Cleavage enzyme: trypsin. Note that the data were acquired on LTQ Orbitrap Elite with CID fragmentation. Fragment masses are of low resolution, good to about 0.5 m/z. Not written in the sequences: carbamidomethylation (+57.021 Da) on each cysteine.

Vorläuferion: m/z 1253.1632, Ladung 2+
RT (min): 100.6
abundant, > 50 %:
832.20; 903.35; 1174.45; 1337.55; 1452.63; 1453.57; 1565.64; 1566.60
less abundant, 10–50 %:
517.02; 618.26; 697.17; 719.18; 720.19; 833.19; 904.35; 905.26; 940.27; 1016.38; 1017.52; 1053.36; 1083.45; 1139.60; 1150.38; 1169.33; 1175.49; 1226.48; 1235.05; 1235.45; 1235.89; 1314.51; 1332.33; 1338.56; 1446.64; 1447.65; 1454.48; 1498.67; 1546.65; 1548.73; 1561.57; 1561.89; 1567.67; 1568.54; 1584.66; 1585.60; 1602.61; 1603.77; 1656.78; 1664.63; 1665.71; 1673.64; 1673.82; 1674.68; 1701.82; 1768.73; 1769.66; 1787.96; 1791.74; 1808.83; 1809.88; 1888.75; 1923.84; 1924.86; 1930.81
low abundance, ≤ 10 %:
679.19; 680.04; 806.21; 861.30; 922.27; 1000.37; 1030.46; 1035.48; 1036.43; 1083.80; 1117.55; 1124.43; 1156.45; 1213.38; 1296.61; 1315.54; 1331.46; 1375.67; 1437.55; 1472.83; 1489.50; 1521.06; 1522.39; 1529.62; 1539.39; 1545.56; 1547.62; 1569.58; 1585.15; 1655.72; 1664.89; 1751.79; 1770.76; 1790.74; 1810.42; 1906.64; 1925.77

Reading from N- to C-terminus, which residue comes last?
Arginine (R)

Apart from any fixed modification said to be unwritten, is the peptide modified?
No modifications to list.

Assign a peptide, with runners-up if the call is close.
QVLLQDGSVLDYGTLALTTGSTPR
Reliability: 99%
Alternative assignments: n/a

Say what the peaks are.
517.02: y5; 618.26: y6; 679.19: b6-H2O; 697.17: b6; 719.18: y7; 720.19: y7 isotope; 832.20: y8; 833.19: y8 isotope; 903.35: y9; 904.35: y9 isotope; 922.27: b9-H2O; 940.27: b9; 1016.38: y10; 1017.52: y10 isotope; 1035.48: b10-H2O; 1053.36: b10; 1117.55: y11; 1139.60: y22^2+; 1150.38: b11-H2O; 1156.45: y12-H2O; 1174.45: y12; 1175.49: y12 isotope; 1314.51: b12-NH3; 1315.54: b12-NH3 isotope; 1331.46: b12; 1337.55: y13; 1338.56: y13 isotope; 1452.63: y14; 1565.64: y15; 1566.60: y15 isotope; 1584.66: b15-H2O; 1602.61: b15; 1603.77: b15 isotope; 1655.72: b16-H2O; 1656.78: b16-NH3; 1664.63: y16; 1673.64: b16; 1751.79: y17; 1768.73: b17-H2O; 1791.74: y18-NH3; 1808.83: y18; 1809.88: y18 isotope; 1923.84: y19; 1924.86: y19 isotope

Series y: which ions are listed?
y5, y6, y7, y8, y9, y10, y11, y12, y13, y14, y15, y16, y17, y18, y19 and y22.

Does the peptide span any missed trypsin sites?
None were missed.